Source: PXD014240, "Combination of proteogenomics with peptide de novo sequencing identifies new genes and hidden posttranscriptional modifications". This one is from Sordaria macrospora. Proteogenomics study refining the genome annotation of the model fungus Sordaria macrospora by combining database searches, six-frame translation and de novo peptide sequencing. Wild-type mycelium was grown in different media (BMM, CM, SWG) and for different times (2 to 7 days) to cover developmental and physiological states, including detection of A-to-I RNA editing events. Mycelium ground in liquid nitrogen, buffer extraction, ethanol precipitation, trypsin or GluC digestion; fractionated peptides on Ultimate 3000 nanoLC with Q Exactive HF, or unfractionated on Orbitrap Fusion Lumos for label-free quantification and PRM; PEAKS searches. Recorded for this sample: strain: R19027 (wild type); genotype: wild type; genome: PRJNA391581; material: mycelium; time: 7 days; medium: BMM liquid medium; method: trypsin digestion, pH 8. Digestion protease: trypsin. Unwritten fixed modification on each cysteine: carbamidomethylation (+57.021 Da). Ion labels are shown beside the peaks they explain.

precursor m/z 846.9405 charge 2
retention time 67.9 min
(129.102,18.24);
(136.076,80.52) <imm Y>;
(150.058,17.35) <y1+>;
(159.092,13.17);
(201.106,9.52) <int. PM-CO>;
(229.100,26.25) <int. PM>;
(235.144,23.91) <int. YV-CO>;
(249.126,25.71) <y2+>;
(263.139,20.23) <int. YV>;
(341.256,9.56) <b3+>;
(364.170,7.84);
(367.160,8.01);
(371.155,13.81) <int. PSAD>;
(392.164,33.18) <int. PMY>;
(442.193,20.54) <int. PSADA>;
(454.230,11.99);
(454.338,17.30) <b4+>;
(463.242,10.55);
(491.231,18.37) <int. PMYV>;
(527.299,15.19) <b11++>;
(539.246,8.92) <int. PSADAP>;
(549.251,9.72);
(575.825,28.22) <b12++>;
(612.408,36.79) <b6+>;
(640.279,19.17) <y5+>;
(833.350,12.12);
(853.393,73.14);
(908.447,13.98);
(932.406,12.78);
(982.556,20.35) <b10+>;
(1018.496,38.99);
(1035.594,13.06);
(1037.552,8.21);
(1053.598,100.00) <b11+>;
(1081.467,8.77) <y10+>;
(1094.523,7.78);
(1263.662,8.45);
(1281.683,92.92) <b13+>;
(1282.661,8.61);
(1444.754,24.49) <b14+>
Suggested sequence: KVIISAPSADAPMYVM
Confidence: confident, 99%
Modifications: none | Precursor mass error: +2.2 ppm | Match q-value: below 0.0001 | Protein's organism: Sordaria macrospora | Residues whose order the peaks leave open: K1-I3, S5-A6, P7-D10